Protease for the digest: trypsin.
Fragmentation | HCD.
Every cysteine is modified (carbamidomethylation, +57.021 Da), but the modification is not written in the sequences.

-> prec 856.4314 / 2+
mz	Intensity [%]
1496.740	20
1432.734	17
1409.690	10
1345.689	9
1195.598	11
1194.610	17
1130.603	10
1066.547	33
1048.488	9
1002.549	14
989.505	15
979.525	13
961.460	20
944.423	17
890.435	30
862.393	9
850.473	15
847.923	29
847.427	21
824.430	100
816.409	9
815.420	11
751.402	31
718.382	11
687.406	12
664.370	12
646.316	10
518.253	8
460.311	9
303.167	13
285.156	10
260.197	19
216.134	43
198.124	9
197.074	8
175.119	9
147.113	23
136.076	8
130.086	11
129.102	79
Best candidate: SKSSQQSEVSGM(ox)SLIK
Confidence: secure
Molecular formula: C69H122N20O28S | Mass error: +1.4 ppm | Backbone bonds with an ion: 11 of 15 | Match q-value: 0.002 | Precursor neutral mass: 1710.848 Da | Residues whose order the peaks leave open: S1-K2, S4-Q5, G11-M12, S13-L14
Fragment annotation:
* 824.430 = precursor-CH4SO++
* 129.102 = y1-H2O
* 216.134 = b2
* 1066.547 = y10
* 751.402 = y7
* 847.923 = precursor-NH3++
* 147.113 = y1
* 847.427 = precursor-H2O++
* 961.460 = b9
* 1496.740 = y14
* 260.197 = y2
* 944.423 = b9-NH3
* 1432.734 = y14-CH4SO
* 1194.610 = y11
* 850.473 = y8
* 1002.549 = y10-CH4SO
* 979.525 = y9
* 303.167 = b3
* 664.370 = y6
* 687.406 = y7-CH4SO
* 130.086 = y1-NH3
* 646.316 = b6
* 1130.603 = y11-CH4SO
* 1409.690 = y13
* 285.156 = b3-H2O
* 198.124 = b2-H2O
* 460.311 = y4
* 1345.689 = y13-CH4SO
* 862.393 = b8
* 1048.488 = b10
* 518.253 = b5